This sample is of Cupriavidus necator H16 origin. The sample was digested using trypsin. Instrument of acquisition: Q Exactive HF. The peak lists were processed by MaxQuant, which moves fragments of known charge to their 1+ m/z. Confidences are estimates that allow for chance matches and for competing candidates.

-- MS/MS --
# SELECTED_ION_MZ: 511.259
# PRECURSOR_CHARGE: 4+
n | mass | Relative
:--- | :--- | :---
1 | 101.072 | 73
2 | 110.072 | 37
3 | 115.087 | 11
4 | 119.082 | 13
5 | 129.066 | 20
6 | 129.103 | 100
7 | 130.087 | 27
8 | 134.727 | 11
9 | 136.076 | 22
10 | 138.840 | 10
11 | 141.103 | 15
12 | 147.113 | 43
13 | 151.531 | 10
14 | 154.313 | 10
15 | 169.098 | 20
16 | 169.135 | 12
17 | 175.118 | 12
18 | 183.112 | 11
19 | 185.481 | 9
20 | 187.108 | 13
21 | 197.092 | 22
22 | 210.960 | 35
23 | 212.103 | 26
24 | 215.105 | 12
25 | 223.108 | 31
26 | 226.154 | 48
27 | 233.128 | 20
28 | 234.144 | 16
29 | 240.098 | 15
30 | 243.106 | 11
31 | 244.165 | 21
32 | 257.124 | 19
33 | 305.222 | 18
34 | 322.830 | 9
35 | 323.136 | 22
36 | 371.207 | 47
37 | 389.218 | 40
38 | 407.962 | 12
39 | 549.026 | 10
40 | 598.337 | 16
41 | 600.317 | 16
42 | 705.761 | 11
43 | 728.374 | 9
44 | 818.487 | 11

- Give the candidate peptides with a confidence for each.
  KPYPNQQVNDM[+15.9949]IVQHSK (99%)

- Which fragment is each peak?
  [(129.103, "y(1)-H2O"), (101.072, "imm. Q"), (226.154, "b(2)"), (371.207, "y(3)"), (147.113, "y(1)"), (389.218, "b(3)"), (110.072, "imm. H"), (130.087, "y(1)-NH3"), (136.076, "imm. Y"), (600.317, "b(5)"), (598.337, "y(5)"), (234.144, "y(2)"), (728.374, "b(6)")]

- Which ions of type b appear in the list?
  b2, b3, b5 and b6.

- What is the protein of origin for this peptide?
  3-hydroxyacyl-CoA dehydrogenase (H16_A1526, Q0KBG3), residues 573 to 589.